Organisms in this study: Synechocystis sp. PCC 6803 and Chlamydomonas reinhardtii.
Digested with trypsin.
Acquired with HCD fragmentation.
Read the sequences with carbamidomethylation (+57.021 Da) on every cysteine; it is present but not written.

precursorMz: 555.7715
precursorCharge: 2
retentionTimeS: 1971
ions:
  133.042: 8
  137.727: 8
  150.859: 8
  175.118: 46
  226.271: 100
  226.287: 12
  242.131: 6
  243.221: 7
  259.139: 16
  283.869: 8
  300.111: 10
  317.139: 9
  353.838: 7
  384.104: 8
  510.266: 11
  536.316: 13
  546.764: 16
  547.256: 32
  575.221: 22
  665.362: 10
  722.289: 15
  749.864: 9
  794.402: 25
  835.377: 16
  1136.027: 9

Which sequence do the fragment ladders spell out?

The precursor at m/z 555.7715 with charge 2+ has a neutral mass of 1109.528 Da.

y ladder (C-terminus first), start = water + proton (19.018):
y1 175.118: +156.100 = R
y? 536.316: +361.198 = a stretch that the mass alone does not identify
y? 665.362: +129.046 = E
y? 794.402: +129.040 = E
From the last y ion to the whole peptide (MH+): 316.13 = possibly C(+57.02) + R

From a start of one proton (1.007), the b ions read from the N-terminal end:
b2 317.139: +316.132 = possibly C(+57.02) + R
b4 575.221: +258.082 = perhaps E + E
b5 722.289: +147.068 = F
b6 835.377: +113.088 = L/I
Step from the last b ion to MH+ less water: 257.15 = possibly E + K, or R + T

The complement of y 175.118 lies 101.05 from b 835.377: T

The steps fix {316.132}EEFLTR, where a mass stands for residues that they leave open. Leu and Ile weigh the same, so both are written L.

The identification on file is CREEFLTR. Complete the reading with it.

The gap of 316.132 is C[Carbamidomethyl]R, calculated 316.132.
The whole peptide comes to 1109.529 Da, against 1109.528 measured.

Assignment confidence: 99%
Peaks accounted for:
133.042,a1
175.118,y1
259.139,y2-NH3
300.111,b2-NH3
317.139,b2
536.316,y4
546.764,prec-H2O²⁺
547.256,prec-NH3²⁺
575.221,b4
665.362,y5
722.289,b5
794.402,y6
835.377,b6